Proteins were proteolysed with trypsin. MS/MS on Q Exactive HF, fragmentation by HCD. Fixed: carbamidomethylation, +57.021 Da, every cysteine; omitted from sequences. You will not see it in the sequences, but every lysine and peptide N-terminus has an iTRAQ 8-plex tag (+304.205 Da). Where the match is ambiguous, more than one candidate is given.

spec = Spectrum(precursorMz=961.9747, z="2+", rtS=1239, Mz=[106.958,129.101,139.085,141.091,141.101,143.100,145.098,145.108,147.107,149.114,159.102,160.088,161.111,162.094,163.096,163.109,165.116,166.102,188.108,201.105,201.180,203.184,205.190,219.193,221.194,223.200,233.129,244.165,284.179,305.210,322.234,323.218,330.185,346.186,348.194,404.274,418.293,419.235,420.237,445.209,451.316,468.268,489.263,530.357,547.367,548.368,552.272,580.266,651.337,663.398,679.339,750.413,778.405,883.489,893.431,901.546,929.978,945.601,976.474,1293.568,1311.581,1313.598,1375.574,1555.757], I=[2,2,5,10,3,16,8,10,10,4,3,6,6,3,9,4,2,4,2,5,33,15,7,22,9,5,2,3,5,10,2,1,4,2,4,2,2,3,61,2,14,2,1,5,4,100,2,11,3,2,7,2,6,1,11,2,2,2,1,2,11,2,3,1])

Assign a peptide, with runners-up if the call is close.
N(deam)CVVDM(ox)GYDPK
ID confidence: 0.99

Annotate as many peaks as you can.
mz,ion
305.210,tag ion
420.237,b1
451.316,y1
530.357,y2-H2O
548.368,y2
552.272,a2
580.266,b2
651.337,a3
663.398,y3
679.339,b3
750.413,a4
778.405,b4
883.489,y5
893.431,b5
929.978,precursor-CH4SO++
1311.581,b9-CH4SO
1375.574,b9

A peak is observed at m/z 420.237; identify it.
At m/z 420.237 the ion is b1, which denotes the first residue (N), charge 1+.

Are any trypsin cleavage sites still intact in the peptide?
The peptide contains none.

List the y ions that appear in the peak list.
y1, y2, y3 and y5.